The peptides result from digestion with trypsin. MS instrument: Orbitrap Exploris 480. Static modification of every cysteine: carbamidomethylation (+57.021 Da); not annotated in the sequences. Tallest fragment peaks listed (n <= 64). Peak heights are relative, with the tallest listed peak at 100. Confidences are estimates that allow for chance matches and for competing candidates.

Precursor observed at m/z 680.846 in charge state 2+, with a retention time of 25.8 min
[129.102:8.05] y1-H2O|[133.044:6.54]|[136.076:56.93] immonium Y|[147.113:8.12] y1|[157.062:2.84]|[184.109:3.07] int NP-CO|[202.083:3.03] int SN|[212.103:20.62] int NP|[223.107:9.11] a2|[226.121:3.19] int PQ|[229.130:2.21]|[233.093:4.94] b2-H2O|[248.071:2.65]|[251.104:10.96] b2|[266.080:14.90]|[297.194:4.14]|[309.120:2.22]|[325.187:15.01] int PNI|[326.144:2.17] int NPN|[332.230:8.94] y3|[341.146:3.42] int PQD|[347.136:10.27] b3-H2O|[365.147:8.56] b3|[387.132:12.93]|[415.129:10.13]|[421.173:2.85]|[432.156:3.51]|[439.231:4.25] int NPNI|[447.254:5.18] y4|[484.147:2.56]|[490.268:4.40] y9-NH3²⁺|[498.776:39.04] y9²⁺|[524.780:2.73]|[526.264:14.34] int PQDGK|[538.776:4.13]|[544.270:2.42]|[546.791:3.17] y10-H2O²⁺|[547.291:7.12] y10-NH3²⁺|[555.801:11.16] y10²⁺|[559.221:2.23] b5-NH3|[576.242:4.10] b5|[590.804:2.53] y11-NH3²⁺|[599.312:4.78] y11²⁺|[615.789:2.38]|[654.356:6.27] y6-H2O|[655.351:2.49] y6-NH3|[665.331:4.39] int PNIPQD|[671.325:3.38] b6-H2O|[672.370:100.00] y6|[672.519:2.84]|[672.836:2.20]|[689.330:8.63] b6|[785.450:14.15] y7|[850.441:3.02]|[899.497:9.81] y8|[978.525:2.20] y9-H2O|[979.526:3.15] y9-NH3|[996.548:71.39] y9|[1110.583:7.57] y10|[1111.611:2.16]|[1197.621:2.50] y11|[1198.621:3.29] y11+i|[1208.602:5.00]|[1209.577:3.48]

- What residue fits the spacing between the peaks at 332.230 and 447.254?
  A difference of 115.024 is observed; it matches aspartate (D), residue mass 115.027.

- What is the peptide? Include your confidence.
  YSNPNIPQDGKK, probability 99%

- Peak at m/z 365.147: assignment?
  Peak at m/z 365.147, assigned b3: the first 3 residues (YSN), charge 1+.

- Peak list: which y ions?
  y1, y3, y4, y6, y7, y8, y9, y10 and y11.